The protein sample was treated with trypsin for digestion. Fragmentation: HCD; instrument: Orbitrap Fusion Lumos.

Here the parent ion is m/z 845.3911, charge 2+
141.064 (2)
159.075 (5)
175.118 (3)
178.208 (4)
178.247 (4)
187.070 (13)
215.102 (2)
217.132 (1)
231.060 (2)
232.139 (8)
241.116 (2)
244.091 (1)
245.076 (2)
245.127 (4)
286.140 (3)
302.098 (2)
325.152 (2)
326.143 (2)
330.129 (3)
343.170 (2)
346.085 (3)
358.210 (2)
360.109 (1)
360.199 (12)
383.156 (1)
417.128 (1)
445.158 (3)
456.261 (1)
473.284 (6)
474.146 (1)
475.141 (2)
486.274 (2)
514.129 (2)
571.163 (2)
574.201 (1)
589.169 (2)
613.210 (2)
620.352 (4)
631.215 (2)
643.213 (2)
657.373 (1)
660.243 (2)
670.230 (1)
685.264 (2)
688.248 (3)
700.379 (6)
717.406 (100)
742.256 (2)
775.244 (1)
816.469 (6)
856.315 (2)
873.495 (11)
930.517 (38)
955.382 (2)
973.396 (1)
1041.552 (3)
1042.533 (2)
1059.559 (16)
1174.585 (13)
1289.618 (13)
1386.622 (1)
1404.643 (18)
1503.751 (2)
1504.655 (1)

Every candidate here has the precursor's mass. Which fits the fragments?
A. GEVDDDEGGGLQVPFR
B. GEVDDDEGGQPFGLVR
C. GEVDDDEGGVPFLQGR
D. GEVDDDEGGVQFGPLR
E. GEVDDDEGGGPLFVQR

The peptide is GEVDDDEGGVPFLQGR (C). Compare the matched b and y ions: 11 for A, 11 for B, 16 for C, 12 for D and 11 for E.

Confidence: very high, 99%
Marked peaks: a2+ (159.08), y1+ (175.12), b2+ (187.07), VD internal (215.10), PF-CO internal (217.13), DD internal (231.06), y2+ (232.14), EGG internal (244.09), DE internal (245.08), PF internal (245.13), b3+ (286.14), DEG internal (302.10), VDD internal (330.13), y3-NH3+ (343.17), DDD internal (346.09), PFL internal (358.21), y3+ (360.20), b4-H2O+ (383.16), DDEG internal (417.13), VDDD internal (445.16), y4-NH3+ (456.26), y4+ (473.28), PFLQ internal (486.27), b6-H2O+ (613.21), y5+ (620.35), b6+ (631.22), y6-NH3+ (700.38), y6+ (717.41), b7-H2O+ (742.26), y7+ (816.47), y8+ (873.50), y9+ (930.52), y10-H2O+ (1041.55), y10-NH3+ (1042.53), y10+ (1059.56), y11+ (1174.59), y12+ (1289.62), y13-H2O+ (1386.62), y13+ (1404.64)